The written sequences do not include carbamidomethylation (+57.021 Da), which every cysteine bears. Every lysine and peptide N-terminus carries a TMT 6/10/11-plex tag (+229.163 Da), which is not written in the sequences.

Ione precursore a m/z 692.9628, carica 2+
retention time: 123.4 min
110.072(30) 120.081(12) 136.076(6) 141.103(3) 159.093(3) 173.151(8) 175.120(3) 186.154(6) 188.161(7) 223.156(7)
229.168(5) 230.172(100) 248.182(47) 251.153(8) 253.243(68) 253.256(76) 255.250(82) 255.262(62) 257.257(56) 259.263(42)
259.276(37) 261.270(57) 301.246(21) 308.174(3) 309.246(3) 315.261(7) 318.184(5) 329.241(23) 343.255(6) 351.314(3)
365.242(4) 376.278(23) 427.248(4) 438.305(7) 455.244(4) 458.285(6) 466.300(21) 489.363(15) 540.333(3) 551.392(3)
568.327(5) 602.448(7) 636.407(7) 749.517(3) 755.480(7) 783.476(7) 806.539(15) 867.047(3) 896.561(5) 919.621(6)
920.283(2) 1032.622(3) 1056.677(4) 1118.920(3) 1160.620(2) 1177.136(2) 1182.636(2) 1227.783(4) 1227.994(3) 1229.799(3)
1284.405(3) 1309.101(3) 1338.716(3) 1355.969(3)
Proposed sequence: VHLGFIIK, probability 99%
Modifications: only the fixed ones | Theoretical neutral mass: 1383.9008 Da | Protein's organism: Mytilus galloprovincialis | Precursor neutral mass: 1383.911 Da | Stretches of unproven order: none
Marked peaks:
230.17 whole tag
110.07 immonium H
376.28 y1
329.24 b1
301.25 a1
466.30 b2
806.54 y5
489.36 y2
120.08 immonium F
755.48 a5
438.31 a2
602.45 y3
636.41 b4
783.48 b5
919.62 y6
896.56 b6
318.18 int LGF
455.24 int HLGF
1056.68 y7
551.39 a3
308.17 int HLG
749.52 y4

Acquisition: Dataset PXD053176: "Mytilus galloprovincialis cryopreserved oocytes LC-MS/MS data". Organism: Mytilus galloprovincialis. Sample details: material: oocytes; multiplexed conditions: seawater control, DMSO 1.5 M, ethylene glycol 1.5 M, each cryoprotectant with flash freezing or monitored slow freezing; fraction: 8. Protease for the digest: trypsin. Run on LTQ Orbitrap Elite.